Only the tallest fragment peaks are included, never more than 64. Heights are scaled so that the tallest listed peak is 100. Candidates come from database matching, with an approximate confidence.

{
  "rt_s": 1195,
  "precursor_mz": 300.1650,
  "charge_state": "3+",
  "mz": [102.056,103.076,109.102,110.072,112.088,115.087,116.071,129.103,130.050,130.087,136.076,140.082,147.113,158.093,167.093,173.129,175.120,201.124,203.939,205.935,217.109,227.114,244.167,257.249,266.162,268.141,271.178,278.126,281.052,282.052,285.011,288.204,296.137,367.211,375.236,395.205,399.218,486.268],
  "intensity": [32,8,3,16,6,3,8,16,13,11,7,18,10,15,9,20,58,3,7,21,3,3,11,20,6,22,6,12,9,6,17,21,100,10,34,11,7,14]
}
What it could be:
1. TH(cam)VESLR 55%
2. (cam)-THVESLR 35%
Localization is not certain.
Protein: Apolipoprotein A-I (APOA1, A0A9L0RR06)
Protein positions: 162-168
Neutral mass: 897.473 Da
Identified fragments for the first candidate: 175.120 [y1], 288.204 [y2], 375.236 [y3], 399.218 [y6++], 296.137 [b2], 395.205 [b3], 158.093 [y1-NH3], 271.178 [y2-NH3], 486.268 [y4-H2O], 278.126 [b2-H2O], 268.141 [a2], 367.211 [a3], 173.129 [internal SL-CO], 201.124 [internal SL], 102.056 [imm E], 110.072 [imm H], 112.088 [imm R-NH3]

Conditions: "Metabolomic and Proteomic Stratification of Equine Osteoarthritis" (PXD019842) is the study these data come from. The sample was obtained from Equus caballus. Digestion of the proteins employed trypsin. These spectra were measured on Q Exactive.